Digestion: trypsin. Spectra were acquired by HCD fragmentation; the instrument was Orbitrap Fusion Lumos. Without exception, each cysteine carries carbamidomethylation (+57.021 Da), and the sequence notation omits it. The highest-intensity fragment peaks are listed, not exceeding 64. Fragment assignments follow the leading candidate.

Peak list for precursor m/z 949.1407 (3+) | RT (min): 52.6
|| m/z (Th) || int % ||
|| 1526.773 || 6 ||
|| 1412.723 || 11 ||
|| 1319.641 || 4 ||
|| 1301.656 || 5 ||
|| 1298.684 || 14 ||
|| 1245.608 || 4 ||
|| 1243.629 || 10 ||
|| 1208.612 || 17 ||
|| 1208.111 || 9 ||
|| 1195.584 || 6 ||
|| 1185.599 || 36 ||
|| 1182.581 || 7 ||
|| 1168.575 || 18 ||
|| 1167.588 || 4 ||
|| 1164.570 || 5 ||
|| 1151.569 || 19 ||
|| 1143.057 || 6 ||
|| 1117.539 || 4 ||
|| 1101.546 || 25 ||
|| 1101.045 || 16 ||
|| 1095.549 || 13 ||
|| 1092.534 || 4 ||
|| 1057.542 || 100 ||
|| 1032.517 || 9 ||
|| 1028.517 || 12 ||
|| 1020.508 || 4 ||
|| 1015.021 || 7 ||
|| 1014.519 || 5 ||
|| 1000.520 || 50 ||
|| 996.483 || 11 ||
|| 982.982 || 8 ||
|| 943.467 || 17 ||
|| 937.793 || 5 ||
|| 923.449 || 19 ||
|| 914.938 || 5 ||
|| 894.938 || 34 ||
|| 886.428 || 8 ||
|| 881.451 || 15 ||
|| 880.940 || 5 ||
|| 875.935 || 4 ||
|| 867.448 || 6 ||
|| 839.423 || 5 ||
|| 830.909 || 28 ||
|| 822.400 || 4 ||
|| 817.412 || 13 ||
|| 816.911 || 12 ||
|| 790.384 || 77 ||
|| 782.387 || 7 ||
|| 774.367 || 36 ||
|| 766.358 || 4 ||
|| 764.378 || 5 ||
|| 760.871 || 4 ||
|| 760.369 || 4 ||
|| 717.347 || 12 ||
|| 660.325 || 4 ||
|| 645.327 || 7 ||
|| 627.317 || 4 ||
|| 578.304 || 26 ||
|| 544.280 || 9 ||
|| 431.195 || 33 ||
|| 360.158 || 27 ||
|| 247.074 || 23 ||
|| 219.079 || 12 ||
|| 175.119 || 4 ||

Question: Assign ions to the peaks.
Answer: 175.119 y1+ | 219.079 a2+ | 247.074 b2+ | 360.158 b3+ | 431.195 b4+ | 544.280 b5+ | 578.304 y5+ | 627.317 b6-H2O+ | 645.327 b6+ | 660.325 b12++ | 717.347 b13++ | 764.378 b7-H2O+ | 774.367 b14++ | 782.387 b7+ | 790.384 y7+ | 822.400 b15-NH3++ | 830.909 b15++ | 875.935 y16++ | 881.451 b8+ | 894.938 b16++ | 914.938 b17-NH3++ | 923.449 b17++ | 943.467 prec-NH3+++ | 982.982 y18++ | 996.483 b9+ | 1000.520 y9+ | 1028.517 b19++ | 1032.517 y19++ | 1057.542 y10+ | 1092.534 y20-NH3++ | 1095.549 b10+ | 1101.045 y20++ | 1101.546 y20++ isotope | 1143.057 y21-NH3++ | 1151.569 y21++ | 1164.570 b11-H2O+ | 1167.588 y11-H2O+ | 1168.575 y11-NH3+ | 1182.581 b11+ | 1185.599 y11+ | 1208.111 y22++ | 1208.612 y22++ isotope | 1243.629 y23++ | 1298.684 y12+ | 1319.641 b12+ | 1412.723 y13+ | 1526.773 y14+

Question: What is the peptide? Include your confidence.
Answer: DMLALTHVDVSHNNLQGPIPDNAAFR - 99%

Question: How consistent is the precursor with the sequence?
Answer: Using the theoretical m/z of 949.1398, one obtains an error of +0.9 ppm.

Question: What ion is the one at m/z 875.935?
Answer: Peak m/z 875.935 -> y16++: the last 16 residues (SHNNLQGPIPDNAAFR), charge 2+.

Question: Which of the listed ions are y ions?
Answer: y1, y5, y7, y9, y10, y11, y12, y13, y14, y16, y18, y19, y20, y21, y22 and y23.

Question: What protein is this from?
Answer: MDIS1-interacting receptor like kinase 2 (MIK2, Q8VZG8), residues 644 to 669; number of other genes with the same peptide: 4.